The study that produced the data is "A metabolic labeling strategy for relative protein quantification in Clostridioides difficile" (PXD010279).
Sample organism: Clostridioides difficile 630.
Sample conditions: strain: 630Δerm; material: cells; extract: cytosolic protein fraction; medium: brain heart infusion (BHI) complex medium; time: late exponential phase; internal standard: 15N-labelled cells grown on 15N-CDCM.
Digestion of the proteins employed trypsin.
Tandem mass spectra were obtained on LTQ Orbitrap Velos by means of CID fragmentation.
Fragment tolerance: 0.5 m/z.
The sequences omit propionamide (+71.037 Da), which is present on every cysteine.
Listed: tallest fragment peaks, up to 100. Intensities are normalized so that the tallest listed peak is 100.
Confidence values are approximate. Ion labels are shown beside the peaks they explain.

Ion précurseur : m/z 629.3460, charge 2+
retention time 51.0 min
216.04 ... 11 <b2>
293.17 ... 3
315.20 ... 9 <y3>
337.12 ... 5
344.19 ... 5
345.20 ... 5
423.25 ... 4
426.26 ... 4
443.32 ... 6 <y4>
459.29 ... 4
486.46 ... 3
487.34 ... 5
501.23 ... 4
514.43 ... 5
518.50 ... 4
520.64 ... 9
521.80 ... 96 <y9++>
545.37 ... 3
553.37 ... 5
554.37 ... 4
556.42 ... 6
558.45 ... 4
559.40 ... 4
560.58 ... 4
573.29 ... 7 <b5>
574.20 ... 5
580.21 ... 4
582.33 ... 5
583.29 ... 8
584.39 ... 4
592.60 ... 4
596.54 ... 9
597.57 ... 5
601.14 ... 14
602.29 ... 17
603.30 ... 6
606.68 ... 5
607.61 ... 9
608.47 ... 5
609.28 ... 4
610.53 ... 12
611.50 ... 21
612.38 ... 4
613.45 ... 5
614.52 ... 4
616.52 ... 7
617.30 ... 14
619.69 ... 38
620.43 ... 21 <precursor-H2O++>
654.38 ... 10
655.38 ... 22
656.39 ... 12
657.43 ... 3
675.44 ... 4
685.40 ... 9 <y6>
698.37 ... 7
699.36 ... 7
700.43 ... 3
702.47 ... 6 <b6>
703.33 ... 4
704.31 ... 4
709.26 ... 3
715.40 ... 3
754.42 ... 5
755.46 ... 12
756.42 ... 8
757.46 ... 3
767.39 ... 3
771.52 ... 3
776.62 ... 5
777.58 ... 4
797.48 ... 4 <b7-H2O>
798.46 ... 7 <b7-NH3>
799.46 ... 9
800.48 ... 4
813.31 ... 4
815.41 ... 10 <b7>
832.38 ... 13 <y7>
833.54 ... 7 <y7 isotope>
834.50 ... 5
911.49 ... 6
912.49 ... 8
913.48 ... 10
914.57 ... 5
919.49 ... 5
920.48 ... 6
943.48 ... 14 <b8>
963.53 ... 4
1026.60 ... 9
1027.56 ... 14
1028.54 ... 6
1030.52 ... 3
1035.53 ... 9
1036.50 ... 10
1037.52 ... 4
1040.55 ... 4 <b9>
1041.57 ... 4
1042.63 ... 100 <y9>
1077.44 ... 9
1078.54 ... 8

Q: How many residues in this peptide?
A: The peptide has 11 residues.

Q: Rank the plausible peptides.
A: SQPLFELQPAK
How sure: confident
Next best: none

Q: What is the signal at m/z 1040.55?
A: Assignment for m/z 1040.55: b9, i.e. the first 9 residues (SQPLFELQP), charge 1+.

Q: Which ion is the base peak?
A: The peak at m/z 1042.63 is y9: the last 9 residues (PLFELQPAK), charge 1+.

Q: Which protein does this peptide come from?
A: 4-hydroxybutyrate CoA transferase (cat2, Q185L2), residues 179 to 189.

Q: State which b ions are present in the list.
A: b2, b5, b6, b7, b8 and b9.